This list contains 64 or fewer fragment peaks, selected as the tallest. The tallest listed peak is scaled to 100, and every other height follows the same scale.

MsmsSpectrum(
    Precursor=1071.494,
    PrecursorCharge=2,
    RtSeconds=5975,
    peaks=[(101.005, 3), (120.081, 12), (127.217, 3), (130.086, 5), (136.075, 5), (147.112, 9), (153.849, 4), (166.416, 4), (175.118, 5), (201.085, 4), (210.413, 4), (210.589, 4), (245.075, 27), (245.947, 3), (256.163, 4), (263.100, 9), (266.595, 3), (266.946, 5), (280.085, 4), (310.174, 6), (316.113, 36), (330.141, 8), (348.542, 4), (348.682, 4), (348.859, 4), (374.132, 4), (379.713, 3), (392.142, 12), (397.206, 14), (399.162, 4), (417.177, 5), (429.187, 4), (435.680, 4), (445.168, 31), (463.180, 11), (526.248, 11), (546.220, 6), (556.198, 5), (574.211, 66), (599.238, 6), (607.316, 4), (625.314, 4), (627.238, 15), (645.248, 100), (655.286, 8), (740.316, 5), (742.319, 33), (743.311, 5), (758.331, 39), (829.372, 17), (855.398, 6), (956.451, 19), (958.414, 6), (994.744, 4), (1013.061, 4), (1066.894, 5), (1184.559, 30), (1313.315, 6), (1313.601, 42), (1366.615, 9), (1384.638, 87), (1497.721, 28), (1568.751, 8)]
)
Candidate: [Gln->pyro-Glu]-QAFDEAIAELDTLSEESYK, probability 0.99
Molecular formula: C94H140N20O37
Share of listed intensity explained: 87%
Bond coverage: 15 of 18
Peak identities:
ion	m/z
y1+	147.112
y2+	310.174
y3+	397.206
y4+	526.248
y5+	655.286
y6+	742.319
y7+	855.398
y8+	956.451
y10+	1184.559
y11+	1313.601
y12+	1384.638
y13+	1497.721
y14+	1568.751
b3+	330.141
b4+	445.168
b5+	574.211
b6+	645.248
b7+	758.331
b8+	829.372
b9+	958.414
y1-NH3+	130.086
y12-H2O+	1366.615
b5-H2O+	556.198
b6-H2O+	627.238
b7-H2O+	740.316
a4+	417.177
int. EA	201.085
int. DE	245.075
int. AIA	256.163
int. FD	263.100
int. DEA	316.113
int. FDE-H2O	374.132
int. FDE	392.142
int. AFDE	463.180
F immonium	120.081
Y immonium	136.075

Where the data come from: Species of origin: Marchantia polymorpha. Recorded for this sample: run type: fraction series; material: thallus with rhizoids; pooled conditions: Tak-1, Tak-2, Mpfer-1, Mpmri-1; extract: strong cation exchange fractionation; fraction: SCX fraction 5. Peptides were produced with trypsin as the protease. Mass spectrometer Q Exactive Plus, fragmentation HCD.